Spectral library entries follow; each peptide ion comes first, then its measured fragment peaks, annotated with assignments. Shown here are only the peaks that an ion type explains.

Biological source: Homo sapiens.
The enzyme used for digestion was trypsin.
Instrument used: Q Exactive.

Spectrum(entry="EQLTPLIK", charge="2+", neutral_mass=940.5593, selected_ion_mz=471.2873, productMz=[795.499,684.466,666.457,571.382,553.372,454.230,452.323,425.276,397.761,373.281,353.182,324.228,312.192,294.181,260.197,258.109,242.186,241.082,240.098,235.671,215.139,211.144,199.108,197.128,187.144,183.149,171.112,147.113,130.086,129.103,102.056], intensity=[13,61,16,67,14,23,4,24,10,16,21,31,21,12,69,17,10,10,100,5,25,72,4,10,20,26,4,48,24,27,27], ann=["y7-17","y6","y6-18","y5","y5-18","b4-18","y4-18","int LTPL","y7-18^2","y3","b3-18","int PLI","int LTP","int LTP-18","y2","b2","y2-18","b2-17","b2-18","y4^2","int LT","int PL","int TP","int LT-18","int LT-28","int PL-28","int TP-28","y1","y1-17","y1-18","a1"])
P(correct): 0.99

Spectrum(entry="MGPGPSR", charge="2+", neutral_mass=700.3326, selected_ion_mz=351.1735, productMz=[570.300,513.281,416.227,257.143,189.070,175.119,161.075,155.082,104.054], intensity=[100,51,51,48,12,19,13,13,55], ann=["y6","y5","y4","y5^2","b2","y1","a2","int GP","imm(M)"])
P(correct): 0.98

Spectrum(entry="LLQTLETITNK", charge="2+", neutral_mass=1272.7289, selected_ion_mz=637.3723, productMz=[1047.569,1030.548,919.511,818.464,705.375,576.336,515.283,362.203,261.156,227.176,199.181,147.113,130.086,129.103,102.056,101.072], intensity=[31,31,77,40,40,55,41,53,19,40,100,45,31,71,34,52], ann=["y9","y9-17","y8","y7","y6","y5","y9-18^2","y3","y2","b2","a2","y1","y1-17","y1-18","imm(E)","imm(Q)"])
P(correct): 0.99

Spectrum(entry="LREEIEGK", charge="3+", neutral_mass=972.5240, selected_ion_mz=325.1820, productMz=[641.365,613.367,557.294,528.279,510.269,500.284,446.261,430.729,421.723,415.193,399.236,397.185,371.241,333.177,315.167,286.151,270.193,264.643,253.166,204.135,200.122,187.108,186.124,158.087,147.113,130.087,129.103,112.088,102.056,101.108], intensity=[6,6,3,100,7,47,9,8,5,9,22,3,13,23,94,5,21,6,25,61,4,9,17,8,33,32,59,4,31,5], ann=["b5","a5","y5-18","b4","b4-18","a4","y4","y7^2","y7-18^2","int REE","b3","int REE-18","a3","y3","y3-18","int RE","b2","b4^2","b2-17","y2","b3^2","y2-17","y2-18","y3-18^2","y1","y1-17","y1-18","imm(R-17)","imm(E)","imm(K)"])
P(correct): 0.99